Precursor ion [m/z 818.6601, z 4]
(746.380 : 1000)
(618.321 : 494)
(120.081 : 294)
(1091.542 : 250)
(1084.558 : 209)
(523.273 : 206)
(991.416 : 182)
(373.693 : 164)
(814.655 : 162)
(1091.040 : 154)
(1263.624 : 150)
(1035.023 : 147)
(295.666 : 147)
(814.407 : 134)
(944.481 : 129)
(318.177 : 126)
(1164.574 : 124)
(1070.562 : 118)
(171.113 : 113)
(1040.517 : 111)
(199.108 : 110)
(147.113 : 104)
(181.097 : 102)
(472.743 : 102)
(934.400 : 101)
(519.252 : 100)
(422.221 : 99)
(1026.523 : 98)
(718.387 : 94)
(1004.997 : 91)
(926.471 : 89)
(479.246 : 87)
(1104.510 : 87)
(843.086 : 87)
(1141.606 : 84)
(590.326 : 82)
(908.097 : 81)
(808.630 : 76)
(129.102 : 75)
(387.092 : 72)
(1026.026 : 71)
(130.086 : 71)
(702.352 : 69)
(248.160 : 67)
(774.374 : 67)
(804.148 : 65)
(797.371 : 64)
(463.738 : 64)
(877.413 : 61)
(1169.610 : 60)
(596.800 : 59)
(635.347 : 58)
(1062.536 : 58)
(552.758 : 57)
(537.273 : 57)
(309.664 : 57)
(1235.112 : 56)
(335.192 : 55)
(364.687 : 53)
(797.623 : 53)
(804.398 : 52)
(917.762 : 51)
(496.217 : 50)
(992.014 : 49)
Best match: SSRTSVQPTFTASQYRALSVLGC(+57.02)GH(+57.02)TSSTK
Match confidence: 0.70
Close rivals: anything else, probability 0.30
Peaks accounted for:
* 746.380 = b(7)
* 618.321 = b(6)
* 120.081 = F immonium
* 1091.542 = b(10)
* 1084.558 = b(20)^2
* 523.273 = y(5)
* 373.693 = b(7)^2
* 814.655 = p-NH3^4 M+1
* 1091.040 = y(20)^2
* 1263.624 = b(12)
* 1035.023 = b(19)^2
* 814.407 = p-NH3^4
* 944.481 = b(9)
* 1164.574 = y(21)^2
* 171.113 = internal-LG
* 1040.517 = y(19)^2
* 199.108 = internal-PT
* 147.113 = y(1)
* 181.097 = internal-PT-H2O
* 472.743 = b(9)^2
* 934.400 = y(8)
* 519.252 = b(5)
* 422.221 = y(4)
* 1026.523 = b(19)-H2O^2 M+1
* 718.387 = a(7)
* 1004.997 = y(18)^2
* 926.471 = b(9)-H2O
* 1104.510 = y(10)
* 590.326 = a(6)
* 129.102 = y(1)-H2O
* 1026.026 = b(19)-H2O^2
* 130.086 = y(1)-NH3
* 702.352 = y(13)^2
* 248.160 = y(2)
* 774.374 = y(7)
* 463.738 = b(9)-H2O^2
* 1169.610 = b(22)^2
* 596.800 = b(11)^2
* 552.758 = y(10)^2
* 537.273 = b(10)-H2O^2
* 309.664 = b(6)^2
* 335.192 = y(3)
* 364.687 = b(7)-H2O^2
* 496.217 = y(9)^2

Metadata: Digestion: trypsin. The instrument in this experiment was Orbitrap Exploris 480; ions were fragmented by HCD.